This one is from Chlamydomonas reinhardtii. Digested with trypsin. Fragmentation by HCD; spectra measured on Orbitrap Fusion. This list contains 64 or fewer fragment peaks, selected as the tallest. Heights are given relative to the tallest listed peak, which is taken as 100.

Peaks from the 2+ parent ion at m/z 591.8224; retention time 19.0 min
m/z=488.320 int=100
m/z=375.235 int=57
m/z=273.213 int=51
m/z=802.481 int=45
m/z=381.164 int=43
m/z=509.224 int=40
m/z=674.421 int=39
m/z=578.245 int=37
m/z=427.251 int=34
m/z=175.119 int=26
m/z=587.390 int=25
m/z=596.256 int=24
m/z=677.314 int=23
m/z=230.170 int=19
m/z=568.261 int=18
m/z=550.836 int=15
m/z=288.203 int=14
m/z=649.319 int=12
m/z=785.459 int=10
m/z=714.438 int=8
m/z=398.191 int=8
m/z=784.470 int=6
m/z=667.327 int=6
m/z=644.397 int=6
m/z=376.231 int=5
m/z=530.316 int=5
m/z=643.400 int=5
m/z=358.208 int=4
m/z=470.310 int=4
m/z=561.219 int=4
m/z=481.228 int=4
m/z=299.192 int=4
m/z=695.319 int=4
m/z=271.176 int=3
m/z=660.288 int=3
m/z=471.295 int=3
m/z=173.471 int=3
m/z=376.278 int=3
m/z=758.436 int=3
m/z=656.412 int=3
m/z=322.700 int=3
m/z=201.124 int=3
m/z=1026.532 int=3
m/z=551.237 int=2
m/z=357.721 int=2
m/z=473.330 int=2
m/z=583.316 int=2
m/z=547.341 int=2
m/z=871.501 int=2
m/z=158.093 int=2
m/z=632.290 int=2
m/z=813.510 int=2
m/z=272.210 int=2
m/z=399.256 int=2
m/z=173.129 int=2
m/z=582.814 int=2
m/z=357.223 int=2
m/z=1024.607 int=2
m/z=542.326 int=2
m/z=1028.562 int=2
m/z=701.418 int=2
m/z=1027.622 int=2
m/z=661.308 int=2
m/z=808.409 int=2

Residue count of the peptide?
Number of residues: 8.

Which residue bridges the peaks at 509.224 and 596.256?
That is a gap of 87.032, so it matches serine (S) (residue mass 87.032).

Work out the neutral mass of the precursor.
Evaluating 2 × (m/z − 1.00728) gives 1181.630 Da.

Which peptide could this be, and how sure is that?
[TMT6plex]-C[Trioxidation]QSVLSIR
Probability correct: 0.90
Next best: none found

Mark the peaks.
y1-NH3 158.09
int LS-CO 173.13
y1 175.12
int LS 201.12
intact tag 230.17
y2-NH3 271.18
y2 288.20
y3-H2O 357.22
y3-NH3 358.21
y3 375.24
b1 381.16
y4-H2O 470.31
y4-NH3 471.30
a2 481.23
y4 488.32
b2 509.22
a3 568.26
b3-H2O 578.25
precursor-H2O^2 582.81
precursor-H2O^2+i 583.32
y5 587.39
b3 596.26
y6-H2O 656.41
a4 667.33
y6 674.42
b4-H2O 677.31
b4 695.32
y7-H2O 784.47
y7-NH3 785.46
y7 802.48
b5 808.41

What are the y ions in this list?
y1, y2, y3, y4, y5, y6 and y7.